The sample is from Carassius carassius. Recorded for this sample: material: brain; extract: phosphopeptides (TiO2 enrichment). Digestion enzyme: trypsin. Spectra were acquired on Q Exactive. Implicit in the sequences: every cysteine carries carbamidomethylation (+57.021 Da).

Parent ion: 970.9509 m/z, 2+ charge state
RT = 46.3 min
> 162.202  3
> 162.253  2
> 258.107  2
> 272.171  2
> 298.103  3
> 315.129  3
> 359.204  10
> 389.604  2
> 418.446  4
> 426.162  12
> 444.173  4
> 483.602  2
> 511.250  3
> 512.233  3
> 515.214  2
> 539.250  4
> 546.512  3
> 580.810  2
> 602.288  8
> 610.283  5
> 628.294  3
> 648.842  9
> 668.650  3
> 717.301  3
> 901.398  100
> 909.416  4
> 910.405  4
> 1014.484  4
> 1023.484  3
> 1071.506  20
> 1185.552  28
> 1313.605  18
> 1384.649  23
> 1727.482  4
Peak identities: 258.107 int EQ; 272.171 y2; 298.103 b3-H2O; 315.129 int GEQ; 359.204 y3; 426.162 b4-H2O; 444.173 b4; 539.250 b5-H2O; 602.288 y5; 610.283 b6-H2O; 628.294 b6; 901.398 y8; 909.416 b9-H2O; 1014.484 y9; 1023.484 b10-NH3; 1071.506 y10; 1185.552 y11; 1313.605 y12; 1384.649 y13
Possible peptides:
  EGEQIAQNGLPSDQDSPR | 0.99
Elemental formula: C78H125N25O33
Monoisotopic mass: 1939.8872 Da
Mass error: +0.0 ppm
Explained intensity: 84%
Bonds covered: 10 of 17